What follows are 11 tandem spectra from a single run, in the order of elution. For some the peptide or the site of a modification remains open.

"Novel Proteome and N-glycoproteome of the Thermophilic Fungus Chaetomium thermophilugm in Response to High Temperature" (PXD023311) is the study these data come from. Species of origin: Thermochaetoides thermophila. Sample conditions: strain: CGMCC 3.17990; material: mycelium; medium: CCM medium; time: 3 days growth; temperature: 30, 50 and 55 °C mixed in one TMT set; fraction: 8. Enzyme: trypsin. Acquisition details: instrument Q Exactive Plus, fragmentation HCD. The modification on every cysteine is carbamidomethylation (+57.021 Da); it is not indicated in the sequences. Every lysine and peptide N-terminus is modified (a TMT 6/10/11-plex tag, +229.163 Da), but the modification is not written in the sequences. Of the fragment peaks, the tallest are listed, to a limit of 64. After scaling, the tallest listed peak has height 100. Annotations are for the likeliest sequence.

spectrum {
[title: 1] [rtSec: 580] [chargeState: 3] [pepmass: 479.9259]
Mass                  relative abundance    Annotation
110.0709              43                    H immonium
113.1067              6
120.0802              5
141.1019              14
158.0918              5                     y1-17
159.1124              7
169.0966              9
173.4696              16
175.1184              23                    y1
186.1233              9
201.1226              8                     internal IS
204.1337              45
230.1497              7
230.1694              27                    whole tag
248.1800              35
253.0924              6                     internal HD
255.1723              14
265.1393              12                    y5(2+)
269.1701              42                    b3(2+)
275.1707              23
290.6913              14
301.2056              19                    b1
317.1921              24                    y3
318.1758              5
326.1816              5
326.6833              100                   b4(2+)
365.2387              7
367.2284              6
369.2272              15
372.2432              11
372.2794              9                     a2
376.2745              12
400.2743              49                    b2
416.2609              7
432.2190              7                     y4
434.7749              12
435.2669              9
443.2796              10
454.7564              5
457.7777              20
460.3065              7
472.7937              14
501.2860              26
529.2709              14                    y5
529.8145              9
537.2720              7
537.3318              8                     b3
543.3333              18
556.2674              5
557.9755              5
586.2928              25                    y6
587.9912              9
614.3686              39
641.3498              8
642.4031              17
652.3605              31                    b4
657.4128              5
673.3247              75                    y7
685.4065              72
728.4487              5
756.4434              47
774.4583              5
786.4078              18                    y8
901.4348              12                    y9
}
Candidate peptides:
* AVHDISGPDAAR | confident, 99%
Monoisotopic mass: 1436.7575 Da
Explained intensity: 47%

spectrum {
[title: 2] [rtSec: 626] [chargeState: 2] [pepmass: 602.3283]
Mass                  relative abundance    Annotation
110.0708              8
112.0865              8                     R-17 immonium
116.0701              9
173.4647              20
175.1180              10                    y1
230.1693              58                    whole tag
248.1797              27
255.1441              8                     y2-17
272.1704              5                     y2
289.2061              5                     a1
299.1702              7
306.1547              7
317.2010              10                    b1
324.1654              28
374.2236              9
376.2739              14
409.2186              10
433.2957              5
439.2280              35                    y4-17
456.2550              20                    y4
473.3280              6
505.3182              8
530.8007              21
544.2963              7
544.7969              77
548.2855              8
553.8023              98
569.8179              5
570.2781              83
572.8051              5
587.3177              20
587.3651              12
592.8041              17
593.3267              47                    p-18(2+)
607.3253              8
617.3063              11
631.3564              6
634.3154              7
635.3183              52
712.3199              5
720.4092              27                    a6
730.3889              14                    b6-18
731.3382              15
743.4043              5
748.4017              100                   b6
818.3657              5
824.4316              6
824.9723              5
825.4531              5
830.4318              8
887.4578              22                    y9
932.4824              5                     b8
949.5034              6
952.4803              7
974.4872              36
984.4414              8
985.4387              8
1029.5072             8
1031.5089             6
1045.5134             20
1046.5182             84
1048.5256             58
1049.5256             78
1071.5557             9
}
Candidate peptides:
* STSTAAPSPR | probable, 90%
Monoisotopic mass: 1202.6458 Da
Explained intensity: 28%

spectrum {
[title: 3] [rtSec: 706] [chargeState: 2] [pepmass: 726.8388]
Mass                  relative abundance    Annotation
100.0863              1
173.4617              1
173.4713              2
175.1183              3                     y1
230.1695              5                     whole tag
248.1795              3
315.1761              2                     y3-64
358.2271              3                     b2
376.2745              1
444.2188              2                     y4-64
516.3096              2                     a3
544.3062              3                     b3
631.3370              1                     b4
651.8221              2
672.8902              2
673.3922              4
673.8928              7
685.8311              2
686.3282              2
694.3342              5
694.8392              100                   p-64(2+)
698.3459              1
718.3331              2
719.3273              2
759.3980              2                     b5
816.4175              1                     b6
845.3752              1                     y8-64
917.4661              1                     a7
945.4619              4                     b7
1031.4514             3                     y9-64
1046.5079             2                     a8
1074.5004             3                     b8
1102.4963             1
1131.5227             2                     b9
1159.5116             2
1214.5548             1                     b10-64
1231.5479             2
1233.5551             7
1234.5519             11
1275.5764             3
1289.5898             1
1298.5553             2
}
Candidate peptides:
* GAWSQGEEGM(ox)R | probable, 90%
Monoisotopic mass: 1451.6666 Da
Explained intensity: 68%

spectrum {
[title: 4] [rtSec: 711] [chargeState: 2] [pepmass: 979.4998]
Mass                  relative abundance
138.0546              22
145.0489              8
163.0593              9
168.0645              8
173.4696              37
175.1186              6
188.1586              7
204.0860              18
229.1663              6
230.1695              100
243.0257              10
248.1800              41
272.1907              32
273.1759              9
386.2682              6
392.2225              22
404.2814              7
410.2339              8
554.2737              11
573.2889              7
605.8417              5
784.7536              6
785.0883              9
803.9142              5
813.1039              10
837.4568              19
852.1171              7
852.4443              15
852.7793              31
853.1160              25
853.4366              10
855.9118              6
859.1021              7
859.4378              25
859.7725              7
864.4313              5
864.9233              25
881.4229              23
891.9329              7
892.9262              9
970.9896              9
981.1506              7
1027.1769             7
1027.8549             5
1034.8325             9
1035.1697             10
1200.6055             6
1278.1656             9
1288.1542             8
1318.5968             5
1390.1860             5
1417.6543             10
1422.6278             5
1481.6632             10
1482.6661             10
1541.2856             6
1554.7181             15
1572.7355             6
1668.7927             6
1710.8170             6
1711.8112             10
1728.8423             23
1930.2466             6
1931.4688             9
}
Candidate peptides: unknown

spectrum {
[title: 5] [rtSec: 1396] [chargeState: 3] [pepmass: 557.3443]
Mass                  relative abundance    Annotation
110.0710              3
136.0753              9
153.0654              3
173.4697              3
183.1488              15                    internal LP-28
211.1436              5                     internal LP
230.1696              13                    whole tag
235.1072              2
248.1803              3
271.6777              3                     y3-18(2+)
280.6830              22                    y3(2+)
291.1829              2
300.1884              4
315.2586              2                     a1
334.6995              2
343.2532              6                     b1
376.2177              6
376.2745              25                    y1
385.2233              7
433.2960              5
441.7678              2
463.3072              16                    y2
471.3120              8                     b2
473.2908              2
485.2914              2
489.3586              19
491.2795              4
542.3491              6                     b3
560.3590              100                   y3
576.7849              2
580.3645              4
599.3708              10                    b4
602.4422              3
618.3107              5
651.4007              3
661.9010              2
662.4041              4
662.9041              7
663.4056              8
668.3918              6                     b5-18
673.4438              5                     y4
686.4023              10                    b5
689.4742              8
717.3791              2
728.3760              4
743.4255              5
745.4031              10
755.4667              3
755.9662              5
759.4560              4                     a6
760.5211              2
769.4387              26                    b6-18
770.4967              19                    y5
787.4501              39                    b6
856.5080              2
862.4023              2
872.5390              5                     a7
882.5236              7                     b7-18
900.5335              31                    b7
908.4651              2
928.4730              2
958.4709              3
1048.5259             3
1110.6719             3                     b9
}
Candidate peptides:
* LQAGSTLPIPSK | confident, 99%
Monoisotopic mass: 1669.0180 Da
Explained intensity: 70%

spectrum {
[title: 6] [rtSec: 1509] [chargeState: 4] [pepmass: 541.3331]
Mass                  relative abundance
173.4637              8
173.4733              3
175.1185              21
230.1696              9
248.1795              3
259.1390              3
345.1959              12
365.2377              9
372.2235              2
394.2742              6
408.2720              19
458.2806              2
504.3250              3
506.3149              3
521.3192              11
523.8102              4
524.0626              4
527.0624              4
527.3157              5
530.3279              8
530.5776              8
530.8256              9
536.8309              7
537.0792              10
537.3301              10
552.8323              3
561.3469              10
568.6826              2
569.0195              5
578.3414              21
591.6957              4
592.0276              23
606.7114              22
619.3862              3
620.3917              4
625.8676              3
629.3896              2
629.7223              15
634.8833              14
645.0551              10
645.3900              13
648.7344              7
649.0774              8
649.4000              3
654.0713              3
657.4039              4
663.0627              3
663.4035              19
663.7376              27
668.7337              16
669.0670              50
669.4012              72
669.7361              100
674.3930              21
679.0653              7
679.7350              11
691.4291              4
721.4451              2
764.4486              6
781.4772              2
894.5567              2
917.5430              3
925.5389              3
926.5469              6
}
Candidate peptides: no reliable match

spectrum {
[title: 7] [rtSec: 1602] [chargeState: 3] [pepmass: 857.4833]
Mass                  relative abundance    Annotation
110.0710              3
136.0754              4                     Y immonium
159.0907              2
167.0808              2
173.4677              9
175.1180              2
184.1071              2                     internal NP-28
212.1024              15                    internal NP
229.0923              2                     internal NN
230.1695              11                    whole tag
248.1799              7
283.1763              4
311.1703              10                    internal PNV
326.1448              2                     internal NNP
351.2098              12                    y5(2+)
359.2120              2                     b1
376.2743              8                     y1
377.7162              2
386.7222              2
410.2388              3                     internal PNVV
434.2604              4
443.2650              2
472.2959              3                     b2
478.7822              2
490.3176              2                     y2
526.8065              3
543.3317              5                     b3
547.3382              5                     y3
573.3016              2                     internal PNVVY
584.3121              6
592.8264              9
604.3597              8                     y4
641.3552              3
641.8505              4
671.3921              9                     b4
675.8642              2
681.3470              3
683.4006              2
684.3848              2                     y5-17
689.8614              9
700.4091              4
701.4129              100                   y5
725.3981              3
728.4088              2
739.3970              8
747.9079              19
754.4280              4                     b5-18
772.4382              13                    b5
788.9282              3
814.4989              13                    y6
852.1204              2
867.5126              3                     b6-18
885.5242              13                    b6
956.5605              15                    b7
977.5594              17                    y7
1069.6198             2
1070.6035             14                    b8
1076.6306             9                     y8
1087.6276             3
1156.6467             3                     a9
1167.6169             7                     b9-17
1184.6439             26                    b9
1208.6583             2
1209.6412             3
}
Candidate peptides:
* EIAQTLANNPNVVYLPGGNK | confident, 99%
Monoisotopic mass: 2569.4270 Da
Explained intensity: 73%

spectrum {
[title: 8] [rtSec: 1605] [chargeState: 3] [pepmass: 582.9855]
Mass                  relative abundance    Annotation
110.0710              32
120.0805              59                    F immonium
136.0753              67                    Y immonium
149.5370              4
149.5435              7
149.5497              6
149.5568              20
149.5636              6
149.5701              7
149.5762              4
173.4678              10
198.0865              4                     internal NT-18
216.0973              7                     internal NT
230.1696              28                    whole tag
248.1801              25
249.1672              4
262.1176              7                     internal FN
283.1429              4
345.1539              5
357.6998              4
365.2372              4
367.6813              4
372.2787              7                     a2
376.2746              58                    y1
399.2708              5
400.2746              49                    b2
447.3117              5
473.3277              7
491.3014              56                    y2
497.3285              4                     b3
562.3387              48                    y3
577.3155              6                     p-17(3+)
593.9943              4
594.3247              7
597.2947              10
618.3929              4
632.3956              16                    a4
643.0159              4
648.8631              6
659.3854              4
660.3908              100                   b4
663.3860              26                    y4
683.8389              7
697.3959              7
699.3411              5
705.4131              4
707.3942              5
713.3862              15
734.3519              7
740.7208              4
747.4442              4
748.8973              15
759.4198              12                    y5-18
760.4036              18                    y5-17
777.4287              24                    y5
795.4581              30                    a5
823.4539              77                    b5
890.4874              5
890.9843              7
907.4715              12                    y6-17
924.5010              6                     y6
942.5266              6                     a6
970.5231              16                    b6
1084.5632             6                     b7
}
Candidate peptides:
* GLPYYFNTADK | confident, 99%
Monoisotopic mass: 1745.9394 Da
Explained intensity: 72%

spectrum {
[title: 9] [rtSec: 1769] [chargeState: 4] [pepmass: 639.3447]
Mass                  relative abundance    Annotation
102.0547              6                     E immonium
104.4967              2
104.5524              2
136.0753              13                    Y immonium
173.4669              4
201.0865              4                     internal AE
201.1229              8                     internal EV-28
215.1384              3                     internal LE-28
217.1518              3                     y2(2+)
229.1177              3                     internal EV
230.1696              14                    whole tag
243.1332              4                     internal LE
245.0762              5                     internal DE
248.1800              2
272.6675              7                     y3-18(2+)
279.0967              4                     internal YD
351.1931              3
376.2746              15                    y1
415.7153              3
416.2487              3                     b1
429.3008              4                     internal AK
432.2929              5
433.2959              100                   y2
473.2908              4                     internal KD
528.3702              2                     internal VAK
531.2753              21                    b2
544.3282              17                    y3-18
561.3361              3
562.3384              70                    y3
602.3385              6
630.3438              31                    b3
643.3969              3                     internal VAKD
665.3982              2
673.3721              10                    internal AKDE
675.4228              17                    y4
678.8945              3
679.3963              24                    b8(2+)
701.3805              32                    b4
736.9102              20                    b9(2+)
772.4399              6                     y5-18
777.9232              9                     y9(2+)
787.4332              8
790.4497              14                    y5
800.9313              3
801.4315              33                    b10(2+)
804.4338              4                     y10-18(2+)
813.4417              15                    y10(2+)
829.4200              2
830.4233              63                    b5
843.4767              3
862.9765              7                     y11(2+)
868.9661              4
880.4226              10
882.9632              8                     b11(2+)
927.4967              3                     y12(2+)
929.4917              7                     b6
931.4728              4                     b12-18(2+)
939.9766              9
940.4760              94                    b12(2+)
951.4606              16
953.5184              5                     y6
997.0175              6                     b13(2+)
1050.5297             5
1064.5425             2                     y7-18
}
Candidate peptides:
* WDVAEVAKDEYDLEGK | confident, 99%
Monoisotopic mass: 2553.3571 Da
Explained intensity: 88%

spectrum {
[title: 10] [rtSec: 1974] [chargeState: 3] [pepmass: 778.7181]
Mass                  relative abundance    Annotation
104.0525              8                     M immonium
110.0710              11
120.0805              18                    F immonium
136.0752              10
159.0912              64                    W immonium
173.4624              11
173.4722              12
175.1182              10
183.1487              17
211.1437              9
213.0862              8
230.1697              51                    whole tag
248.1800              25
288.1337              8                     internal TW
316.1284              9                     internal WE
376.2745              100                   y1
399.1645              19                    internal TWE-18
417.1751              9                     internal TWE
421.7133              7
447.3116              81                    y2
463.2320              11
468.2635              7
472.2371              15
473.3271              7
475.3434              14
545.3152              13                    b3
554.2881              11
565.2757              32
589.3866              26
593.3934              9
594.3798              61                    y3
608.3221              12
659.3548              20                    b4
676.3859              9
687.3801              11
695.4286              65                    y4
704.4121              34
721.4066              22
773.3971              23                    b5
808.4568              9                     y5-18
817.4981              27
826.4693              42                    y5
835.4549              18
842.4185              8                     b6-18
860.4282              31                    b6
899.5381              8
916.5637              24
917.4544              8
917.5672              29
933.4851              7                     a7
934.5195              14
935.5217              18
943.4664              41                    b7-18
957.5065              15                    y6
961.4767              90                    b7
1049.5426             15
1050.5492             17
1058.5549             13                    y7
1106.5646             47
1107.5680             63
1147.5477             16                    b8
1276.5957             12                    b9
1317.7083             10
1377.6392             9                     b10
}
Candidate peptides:
* DTVNNSTWETMMTFAK | confident, 99%
Monoisotopic mass: 2333.1437 Da
Explained intensity: 57%

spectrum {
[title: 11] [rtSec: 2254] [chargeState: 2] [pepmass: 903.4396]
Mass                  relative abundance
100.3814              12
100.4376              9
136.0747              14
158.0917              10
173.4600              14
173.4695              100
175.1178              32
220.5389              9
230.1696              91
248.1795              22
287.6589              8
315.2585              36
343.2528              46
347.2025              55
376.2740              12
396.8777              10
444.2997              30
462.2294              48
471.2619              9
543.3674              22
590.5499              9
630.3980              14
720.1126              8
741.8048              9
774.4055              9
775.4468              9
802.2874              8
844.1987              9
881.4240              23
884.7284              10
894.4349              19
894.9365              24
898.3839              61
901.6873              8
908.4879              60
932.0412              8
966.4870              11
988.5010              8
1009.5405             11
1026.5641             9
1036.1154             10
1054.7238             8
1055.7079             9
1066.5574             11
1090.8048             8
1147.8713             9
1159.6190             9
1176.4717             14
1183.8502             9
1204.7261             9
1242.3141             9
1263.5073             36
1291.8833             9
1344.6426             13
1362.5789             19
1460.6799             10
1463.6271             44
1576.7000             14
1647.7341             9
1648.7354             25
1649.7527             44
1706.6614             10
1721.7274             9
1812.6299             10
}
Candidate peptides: none found